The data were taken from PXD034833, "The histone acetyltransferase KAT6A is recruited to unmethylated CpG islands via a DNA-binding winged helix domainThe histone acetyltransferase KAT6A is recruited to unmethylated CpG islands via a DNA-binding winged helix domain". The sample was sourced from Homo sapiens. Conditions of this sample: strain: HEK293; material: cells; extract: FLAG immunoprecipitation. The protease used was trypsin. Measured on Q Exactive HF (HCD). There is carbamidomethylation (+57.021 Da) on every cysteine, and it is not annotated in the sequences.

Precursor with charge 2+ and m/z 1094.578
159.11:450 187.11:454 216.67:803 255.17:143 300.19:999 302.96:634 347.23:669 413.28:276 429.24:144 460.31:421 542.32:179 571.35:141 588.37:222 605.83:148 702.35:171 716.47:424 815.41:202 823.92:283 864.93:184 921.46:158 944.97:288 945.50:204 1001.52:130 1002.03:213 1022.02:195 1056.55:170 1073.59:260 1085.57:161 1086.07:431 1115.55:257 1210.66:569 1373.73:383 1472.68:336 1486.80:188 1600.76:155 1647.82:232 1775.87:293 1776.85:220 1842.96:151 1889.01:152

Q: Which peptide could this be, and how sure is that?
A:
1. SVILECLYHQNDKQISIK (firm, 99%)

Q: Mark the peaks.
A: a2 = 159.11 | b2 = 187.11 | b3 = 300.19 | y3 = 347.23 | b4 = 413.28 | y4 = 460.31 | b5 = 542.32 | y5 = 588.37 | y10^2 = 605.83 | b6 = 702.35 | y6 = 716.47 | y13-17^2 = 815.41 | y13^2 = 823.92 | b14^2 = 864.93 | b15^2 = 921.46 | y15^2 = 944.97 | y16^2 = 1001.52 | y9-17 = 1056.55 | y9 = 1073.59 | precursor-18^2 = 1085.57 | precursor-17^2 = 1086.07 | b9 = 1115.55 | y10 = 1210.66 | y11 = 1373.73 | b12 = 1472.68 | y12 = 1486.80 | b13 = 1600.76 | y14 = 1775.87

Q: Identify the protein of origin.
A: Histone acetyltransferase KAT6A (KAT6A, Q92794), residues 697 to 714.

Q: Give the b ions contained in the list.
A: b2, b3, b4, b5, b6, b9, b12, b13, b14 and b15.